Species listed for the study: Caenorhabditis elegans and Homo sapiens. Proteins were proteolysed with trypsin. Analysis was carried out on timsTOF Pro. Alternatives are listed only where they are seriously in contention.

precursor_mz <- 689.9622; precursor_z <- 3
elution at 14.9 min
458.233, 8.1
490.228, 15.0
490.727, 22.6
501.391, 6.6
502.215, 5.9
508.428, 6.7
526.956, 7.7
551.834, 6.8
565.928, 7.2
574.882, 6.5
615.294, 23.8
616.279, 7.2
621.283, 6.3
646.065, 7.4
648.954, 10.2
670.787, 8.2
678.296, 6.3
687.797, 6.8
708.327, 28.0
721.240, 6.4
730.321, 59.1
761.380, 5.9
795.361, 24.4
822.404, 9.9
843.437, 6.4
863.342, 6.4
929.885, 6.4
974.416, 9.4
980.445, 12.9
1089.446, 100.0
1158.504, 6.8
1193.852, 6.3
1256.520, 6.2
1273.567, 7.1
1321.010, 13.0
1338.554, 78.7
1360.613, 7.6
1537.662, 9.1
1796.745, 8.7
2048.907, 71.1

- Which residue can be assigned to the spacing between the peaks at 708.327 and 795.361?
  A gap of 87.034 fits serine (S), residue mass 87.032.

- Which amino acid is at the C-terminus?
  The residue is arginine (R).

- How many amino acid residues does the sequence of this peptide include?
  18 residues.

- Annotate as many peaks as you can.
  458.233 y_4, 708.327 y_6 +YS, 795.361 y_7 +S, 490.228 y_9^2 +PS, 1338.554 y_12 +PM[+15.9949]D, 502.215 b_4, 615.294 b_5 +L, 730.321 b_6 +D, 974.416 b_8 +PM[+15.9949], 1089.446 b_9 +D, 863.342 b_15^2, 1796.745 b_16 +A, 1256.520 b_11-17

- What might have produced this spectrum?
  KDEELDPM[+15.9949]DPSSYSDAPR
Est. probability: 99%

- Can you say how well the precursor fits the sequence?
  Calculation gives m/z 689.9652, hence an error of -4.4 ppm.

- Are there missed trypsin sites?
  1, on the C-terminal side of K1.

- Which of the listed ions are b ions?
  b4, b5, b6, b8, b9, b15 and b16.

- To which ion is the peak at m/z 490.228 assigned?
  Peak m/z 490.228 -> y_9^2: the last 9 residues (PSSYSDAPR), charge 2+.